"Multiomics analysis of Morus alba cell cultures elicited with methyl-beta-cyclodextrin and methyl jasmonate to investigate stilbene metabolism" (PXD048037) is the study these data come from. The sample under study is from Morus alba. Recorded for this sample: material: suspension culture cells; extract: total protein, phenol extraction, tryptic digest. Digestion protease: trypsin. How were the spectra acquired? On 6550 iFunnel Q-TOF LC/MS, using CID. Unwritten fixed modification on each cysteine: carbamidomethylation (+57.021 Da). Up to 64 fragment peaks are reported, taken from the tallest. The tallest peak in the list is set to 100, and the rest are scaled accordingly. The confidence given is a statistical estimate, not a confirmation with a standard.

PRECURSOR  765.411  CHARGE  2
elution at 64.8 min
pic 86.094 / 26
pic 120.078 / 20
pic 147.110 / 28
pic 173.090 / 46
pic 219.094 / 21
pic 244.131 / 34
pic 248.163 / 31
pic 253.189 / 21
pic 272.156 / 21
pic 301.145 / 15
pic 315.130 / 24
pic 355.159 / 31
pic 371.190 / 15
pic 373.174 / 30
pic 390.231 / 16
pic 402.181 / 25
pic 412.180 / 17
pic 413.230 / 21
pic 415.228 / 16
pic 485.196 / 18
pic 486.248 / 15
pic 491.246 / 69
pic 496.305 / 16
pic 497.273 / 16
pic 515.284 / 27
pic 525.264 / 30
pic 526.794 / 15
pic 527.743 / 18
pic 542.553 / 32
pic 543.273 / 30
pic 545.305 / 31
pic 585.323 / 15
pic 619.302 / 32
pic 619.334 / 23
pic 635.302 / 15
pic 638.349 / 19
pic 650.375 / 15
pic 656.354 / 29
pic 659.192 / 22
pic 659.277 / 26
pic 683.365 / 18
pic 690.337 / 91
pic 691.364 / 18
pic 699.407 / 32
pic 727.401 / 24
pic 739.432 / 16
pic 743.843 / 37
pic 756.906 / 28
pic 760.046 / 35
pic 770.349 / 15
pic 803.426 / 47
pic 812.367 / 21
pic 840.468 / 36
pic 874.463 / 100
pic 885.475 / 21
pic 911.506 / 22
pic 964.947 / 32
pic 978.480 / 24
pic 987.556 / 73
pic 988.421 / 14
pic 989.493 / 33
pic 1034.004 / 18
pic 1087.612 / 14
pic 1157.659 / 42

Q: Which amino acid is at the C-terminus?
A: Lysine (K)

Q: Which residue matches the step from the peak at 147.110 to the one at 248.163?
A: Taking the difference yields 101.053, in agreement with threonine (T), residue mass 101.048.

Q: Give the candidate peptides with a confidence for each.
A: TAAEGLLALAQNETK
Chance of being right: 0.99
Alternatives: none found

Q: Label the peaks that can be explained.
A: 874.46 (y(8)) | 690.34 (y(6)) | 987.56 (y(9)) | 491.25 (y(4)) | 803.43 (y(7)) | 173.09 (b(2)) | 1157.66 (y(11)) | 840.47 (b(9)) | 244.13 (b(3)) | 619.30 (y(5)) | 699.41 (a(8)) | 248.16 (y(2)) | 355.16 (b(4)-H2O) | 525.26 (b(6)-H2O) | 373.17 (b(4)) | 543.27 (b(6)) | 656.35 (b(7)) | 147.11 (y(1)) | 756.91 (precursor-NH3(2+)) | 515.28 (a(6)) | 86.09 (immonium L/I) | 727.40 (b(8)) | 911.51 (b(10)) | 638.35 (b(7)-H2O) | 412.18 (b(5)-H2O) | 371.19 (int. AEGL)

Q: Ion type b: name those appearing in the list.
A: b2, b3, b4, b6, b7, b8, b9 and b10.

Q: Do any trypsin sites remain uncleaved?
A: No.

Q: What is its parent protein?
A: Elongation factor Ts, mitochondrial (EFTS, W9S906, Morus notabilis), residues 128 to 142.